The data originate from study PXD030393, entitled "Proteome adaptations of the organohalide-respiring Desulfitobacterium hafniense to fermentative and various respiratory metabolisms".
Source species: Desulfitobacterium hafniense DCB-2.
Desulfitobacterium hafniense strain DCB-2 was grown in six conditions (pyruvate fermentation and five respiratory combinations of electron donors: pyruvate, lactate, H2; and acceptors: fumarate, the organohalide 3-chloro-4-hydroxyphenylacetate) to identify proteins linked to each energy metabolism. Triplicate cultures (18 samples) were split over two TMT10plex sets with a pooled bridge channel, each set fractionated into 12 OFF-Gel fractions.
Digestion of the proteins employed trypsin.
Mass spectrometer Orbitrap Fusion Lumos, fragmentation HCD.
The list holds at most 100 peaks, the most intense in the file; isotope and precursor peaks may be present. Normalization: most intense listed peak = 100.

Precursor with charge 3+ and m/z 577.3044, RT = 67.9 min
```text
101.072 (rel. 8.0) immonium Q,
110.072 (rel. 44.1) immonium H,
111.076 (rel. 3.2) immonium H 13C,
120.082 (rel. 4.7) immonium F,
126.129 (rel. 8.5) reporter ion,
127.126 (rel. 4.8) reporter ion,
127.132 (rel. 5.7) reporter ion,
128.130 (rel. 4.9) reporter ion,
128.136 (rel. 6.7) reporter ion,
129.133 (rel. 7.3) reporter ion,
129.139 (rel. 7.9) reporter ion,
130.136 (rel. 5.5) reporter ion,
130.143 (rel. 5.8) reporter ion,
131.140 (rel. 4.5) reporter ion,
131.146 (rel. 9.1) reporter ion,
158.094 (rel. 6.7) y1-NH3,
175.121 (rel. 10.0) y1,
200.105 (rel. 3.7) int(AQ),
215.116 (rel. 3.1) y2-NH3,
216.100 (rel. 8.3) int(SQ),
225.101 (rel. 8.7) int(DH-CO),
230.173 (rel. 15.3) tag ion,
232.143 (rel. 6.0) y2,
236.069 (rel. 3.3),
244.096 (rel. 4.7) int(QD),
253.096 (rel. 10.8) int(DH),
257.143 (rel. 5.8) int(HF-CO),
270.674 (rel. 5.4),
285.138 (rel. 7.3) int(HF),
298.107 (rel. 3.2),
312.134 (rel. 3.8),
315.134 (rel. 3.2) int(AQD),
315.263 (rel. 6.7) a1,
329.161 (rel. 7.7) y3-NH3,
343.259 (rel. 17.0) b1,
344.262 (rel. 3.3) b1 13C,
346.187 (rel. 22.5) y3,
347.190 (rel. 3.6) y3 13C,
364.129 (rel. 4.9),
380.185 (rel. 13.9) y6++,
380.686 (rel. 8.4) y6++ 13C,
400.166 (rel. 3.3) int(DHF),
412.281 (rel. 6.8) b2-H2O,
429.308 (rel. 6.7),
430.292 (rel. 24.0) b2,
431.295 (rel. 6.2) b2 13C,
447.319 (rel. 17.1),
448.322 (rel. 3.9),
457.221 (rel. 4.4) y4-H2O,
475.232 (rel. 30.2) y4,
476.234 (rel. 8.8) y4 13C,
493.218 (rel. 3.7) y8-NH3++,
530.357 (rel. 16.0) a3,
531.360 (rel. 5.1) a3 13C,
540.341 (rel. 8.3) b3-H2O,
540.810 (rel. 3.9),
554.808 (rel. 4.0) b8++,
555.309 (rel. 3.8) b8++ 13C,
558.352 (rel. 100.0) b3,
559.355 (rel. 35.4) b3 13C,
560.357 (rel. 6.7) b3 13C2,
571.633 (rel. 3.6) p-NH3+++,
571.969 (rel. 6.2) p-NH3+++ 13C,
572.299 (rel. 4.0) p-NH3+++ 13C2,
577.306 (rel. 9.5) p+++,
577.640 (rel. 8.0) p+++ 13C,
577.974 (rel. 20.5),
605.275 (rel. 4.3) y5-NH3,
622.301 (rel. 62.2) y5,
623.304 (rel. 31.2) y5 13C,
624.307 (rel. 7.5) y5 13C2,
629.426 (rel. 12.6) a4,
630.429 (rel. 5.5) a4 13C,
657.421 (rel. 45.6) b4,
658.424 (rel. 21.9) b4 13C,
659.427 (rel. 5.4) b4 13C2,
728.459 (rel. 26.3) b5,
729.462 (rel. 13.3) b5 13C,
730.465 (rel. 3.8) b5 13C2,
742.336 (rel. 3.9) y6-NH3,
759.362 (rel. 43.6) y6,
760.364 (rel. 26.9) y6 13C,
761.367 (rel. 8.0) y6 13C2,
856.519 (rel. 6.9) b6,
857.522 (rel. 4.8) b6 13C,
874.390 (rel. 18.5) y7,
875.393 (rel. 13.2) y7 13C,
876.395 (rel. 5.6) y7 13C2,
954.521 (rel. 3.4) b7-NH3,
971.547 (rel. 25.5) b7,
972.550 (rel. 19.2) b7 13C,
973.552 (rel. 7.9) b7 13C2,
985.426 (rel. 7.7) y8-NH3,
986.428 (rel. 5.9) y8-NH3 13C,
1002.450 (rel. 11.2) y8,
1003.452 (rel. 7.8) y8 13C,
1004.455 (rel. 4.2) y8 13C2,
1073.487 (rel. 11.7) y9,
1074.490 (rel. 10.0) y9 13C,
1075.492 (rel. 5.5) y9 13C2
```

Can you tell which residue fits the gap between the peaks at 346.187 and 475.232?
The spacing of 129.045 matches glutamate (E), whose residue mass is 129.043.

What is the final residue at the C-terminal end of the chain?
Arginine [R].

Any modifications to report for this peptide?
Yes. Modification(s): a TMT 6/10/11-plex tag on the N-terminus.

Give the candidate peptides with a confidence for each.
(+229.16)-LSQVAQDHFENGR, confident

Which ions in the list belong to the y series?
y1, y2, y3, y4, y5, y6, y7, y8 and y9.